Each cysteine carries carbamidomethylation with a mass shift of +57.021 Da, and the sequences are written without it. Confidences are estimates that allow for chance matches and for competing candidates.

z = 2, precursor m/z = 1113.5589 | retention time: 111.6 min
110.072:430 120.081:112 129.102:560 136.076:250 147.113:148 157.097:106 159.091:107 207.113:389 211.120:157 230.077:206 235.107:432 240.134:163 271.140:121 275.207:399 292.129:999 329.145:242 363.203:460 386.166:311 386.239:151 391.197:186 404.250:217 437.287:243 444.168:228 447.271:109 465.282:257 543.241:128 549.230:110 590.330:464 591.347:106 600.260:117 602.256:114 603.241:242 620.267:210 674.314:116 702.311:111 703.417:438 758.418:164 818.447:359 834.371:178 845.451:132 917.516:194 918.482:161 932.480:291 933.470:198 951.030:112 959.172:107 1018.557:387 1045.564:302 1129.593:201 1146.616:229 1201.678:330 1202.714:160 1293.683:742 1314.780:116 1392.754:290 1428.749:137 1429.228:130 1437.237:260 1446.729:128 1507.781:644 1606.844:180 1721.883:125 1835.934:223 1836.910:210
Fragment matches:
mz,ion
120.081,F immonium
129.102,y1-H2O
136.076,Y immonium
147.113,y1
157.097,GV internal
159.091,W immonium
207.113,a2
230.077,ND internal
235.107,b2
271.140,GVN internal
275.207,y2
292.129,b3
329.145,VND internal
363.203,a4
386.166,GVND internal
386.239,y3-H2O
391.197,b4
404.250,y3
590.330,y4
602.256,b6-H2O
603.241,b6-NH3
620.267,b6
702.311,b7-NH3
703.417,y5
818.447,y6
834.371,b8
917.516,y7
1018.557,y8
1129.593,y9-NH3
1146.616,y9
1293.683,y10
1392.754,y11
1507.781,y12
1606.844,y13
1721.883,y14
1835.934,y15
Likeliest peptide: AYGVNDVDVFQTVDLWEKK
Confidence in the match: 99%
Chemical formula: C102H152N24O32
Mass error: +1.3 ppm
Share of listed intensity explained: 68%
Backbone bonds with an ion: 17 of 18
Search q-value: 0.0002
Precursor neutral mass: 2225.103 Da

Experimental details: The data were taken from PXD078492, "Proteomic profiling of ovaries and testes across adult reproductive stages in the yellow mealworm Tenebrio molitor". The specimen is from Tenebrio molitor. Protein cleavage by trypsin. Instrument = Q Exactive HF; fragmentation = HCD.